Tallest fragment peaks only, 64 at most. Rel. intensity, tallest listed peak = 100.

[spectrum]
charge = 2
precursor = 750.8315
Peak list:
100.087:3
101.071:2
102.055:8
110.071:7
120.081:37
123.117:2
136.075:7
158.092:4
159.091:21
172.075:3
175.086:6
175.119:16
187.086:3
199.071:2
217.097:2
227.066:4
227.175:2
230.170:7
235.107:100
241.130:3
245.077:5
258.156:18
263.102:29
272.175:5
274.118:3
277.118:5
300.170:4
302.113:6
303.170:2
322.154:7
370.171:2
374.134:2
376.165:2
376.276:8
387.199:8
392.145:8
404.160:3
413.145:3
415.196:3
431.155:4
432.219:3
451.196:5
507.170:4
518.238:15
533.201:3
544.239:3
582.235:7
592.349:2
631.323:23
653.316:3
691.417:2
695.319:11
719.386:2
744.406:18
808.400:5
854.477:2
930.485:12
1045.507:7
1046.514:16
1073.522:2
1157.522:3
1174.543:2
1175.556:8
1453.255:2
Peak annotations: imm(E) at 102.055 | imm(F) at 120.081 | y1-NH3 at 158.092 | imm(W) at 159.091 | y1 at 175.119 | int(ED-H2O) at 227.066 | int(LL) at 227.175 | a2 at 235.107 | int(ED) at 245.077 | y2-CH4SO at 258.156 | b2 at 263.102 | int(WL-CO) at 272.175 | int(DW-CO) at 274.118 | int(FE) at 277.118 | int(WL) at 300.170 | int(DW) at 302.113 | y2 at 322.154 | b3-H2O at 374.134 | y3-CH4SO at 387.199 | b3 at 392.145 | int(EDW-H2O) at 413.145 | int(DWL) at 415.196 | int(EDW) at 431.155 | y3 at 451.196 | b4 at 507.170 | y4-CH4SO at 518.238 | int(EDWL) at 544.239 | y4 at 582.235 | y5-CH4SO at 631.323 | y5 at 695.319 | y6-CH4SO at 744.406 | y6 at 808.400 | y7-CH4SO at 930.485 | y8-CH4SO at 1045.507
Suggested sequence: DFEDWLLMEM(+15.99)R
Probability correct: 0.99
Formula: C66H97N15O21S2; Theoretical neutral mass: 1499.6425 Da; Precursor mass error: +4.0 ppm; Observed mass: 1499.648 Da; Stretches of unproven order: D1-F2

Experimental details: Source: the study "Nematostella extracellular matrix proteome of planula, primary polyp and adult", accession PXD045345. This one is from Nematostella vectensis. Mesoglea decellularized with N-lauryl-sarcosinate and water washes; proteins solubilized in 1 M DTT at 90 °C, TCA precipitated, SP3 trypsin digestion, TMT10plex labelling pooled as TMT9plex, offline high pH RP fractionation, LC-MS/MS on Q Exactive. The digesting enzyme was trypsin. Measured on Q Exactive.